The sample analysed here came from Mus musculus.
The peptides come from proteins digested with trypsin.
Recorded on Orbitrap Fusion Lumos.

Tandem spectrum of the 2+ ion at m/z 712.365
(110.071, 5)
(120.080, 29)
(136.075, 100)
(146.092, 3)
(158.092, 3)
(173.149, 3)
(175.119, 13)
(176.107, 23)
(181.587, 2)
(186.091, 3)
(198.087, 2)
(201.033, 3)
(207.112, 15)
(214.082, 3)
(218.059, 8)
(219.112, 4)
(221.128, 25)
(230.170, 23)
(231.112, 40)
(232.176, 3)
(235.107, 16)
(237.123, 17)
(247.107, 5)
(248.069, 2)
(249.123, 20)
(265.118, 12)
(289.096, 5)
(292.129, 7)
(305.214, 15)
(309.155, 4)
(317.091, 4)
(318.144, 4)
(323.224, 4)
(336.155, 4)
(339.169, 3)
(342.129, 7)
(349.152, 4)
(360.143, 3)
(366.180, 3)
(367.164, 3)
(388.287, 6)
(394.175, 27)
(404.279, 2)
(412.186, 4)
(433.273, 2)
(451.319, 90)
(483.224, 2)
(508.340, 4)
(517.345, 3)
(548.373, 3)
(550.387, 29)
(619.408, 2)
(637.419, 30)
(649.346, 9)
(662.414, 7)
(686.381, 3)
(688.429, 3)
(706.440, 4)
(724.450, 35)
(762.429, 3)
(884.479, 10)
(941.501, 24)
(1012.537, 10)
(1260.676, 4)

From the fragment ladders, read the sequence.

A neutral mass of 1422.715 Da follows from the precursor at m/z 712.365 with charge 2+.

The y-ion series, read from the C-terminus, with a start of 19.018 (water plus a proton):
y1 451.319: +432.301 = K(+304.21)
y2 550.387: +99.068 = V
y3 637.419: +87.032 = S
y4 724.450: +87.031 = S
y5 884.479: +160.029 = C(+57.02)
y6 941.501: +57.022 = G
y7 1012.537: +71.036 = A
Delta (MH+ - last y): 411.19 = an unassigned stretch

b series, read from the N-terminus, starting from a proton (1.007):
b2 249.123: +248.116 = a gap, perhaps F + T
b3 412.186: +163.063 = Y
b4 483.224: +71.038 = A

The steps fix <gap 248.116>YAGC(+57.02)SSVK(+304.21), where a mass stands for residues that they leave open.

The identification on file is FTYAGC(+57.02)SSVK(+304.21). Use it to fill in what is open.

248.116 = FT (calculated 248.116)
Whole peptide: calculated 1422.714 Da, measured 1422.715.

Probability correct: 0.99
Fragment annotation:
mz,ion
136.075,Y immonium
451.319,y1
231.112,b2-H2O
724.450,y4
637.419,y3
120.080,F immonium
550.387,y2
394.175,b3-H2O
221.128,a2
941.501,y6
249.123,b2
237.123,int(TY-CO)
235.107,int(YA)
305.214,whole tag
207.112,int(YA-CO)
265.118,int(TY)
1012.537,y7
884.479,y5
218.059,int(GC(+57.02))
292.129,int(YAG)
289.096,int(AGC(+57.02))
247.107,int(TY-H2O)
412.186,b3
336.155,int(TYA)
706.440,y4-H2O
318.144,int(TYA-H2O)
248.069,int(C(+57.02)S)
619.408,y3-H2O
483.224,b4